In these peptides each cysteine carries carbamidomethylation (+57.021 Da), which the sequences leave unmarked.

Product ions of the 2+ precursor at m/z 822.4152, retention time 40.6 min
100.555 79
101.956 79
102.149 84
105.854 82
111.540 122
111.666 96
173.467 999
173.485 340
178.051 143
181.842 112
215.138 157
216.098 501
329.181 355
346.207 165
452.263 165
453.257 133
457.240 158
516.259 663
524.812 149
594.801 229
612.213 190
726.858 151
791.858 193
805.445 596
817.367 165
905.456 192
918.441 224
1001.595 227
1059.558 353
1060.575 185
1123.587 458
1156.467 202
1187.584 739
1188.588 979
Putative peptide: TNLQPANFELPPM[Oxidation]R (0.90)
PTMs: oxidation on M13
Elemental formula: C72H114N20O22S
Mass error: +1.3 ppm
Matched intensity: 44%
Bonds covered: 5 of 13
Source protein: mRNA decapping complex catalytic subunit Dcp2 (dcp2, B6K8D2)
Taxon: Schizosaccharomyces japonicus
Observed mass: 1642.816 Da
Stretches of unproven order: T1-N2, P5-N7, F8-L10, P11-R14
Peak assignments: b2 216.098 | b3 329.181 | y4-64 452.263 | b4 457.240 | y4 516.259 | y7 905.456 | y10-64 1123.587 | y10 1187.584 | y10 13C 1188.588

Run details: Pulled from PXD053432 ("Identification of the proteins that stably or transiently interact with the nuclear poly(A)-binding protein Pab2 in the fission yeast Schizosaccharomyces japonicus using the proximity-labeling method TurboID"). Derived from Schizosaccharomyces japonicus. Sample conditions: material: vegetative cells; genotype: Pab2-TurboID fusion; treatment: bait: Pab2-TurboID proximity labeling; extract: streptavidin enrichment of biotinylated proteins. Proteolysis: trypsin. MS/MS on Orbitrap Fusion, fragmentation by HCD.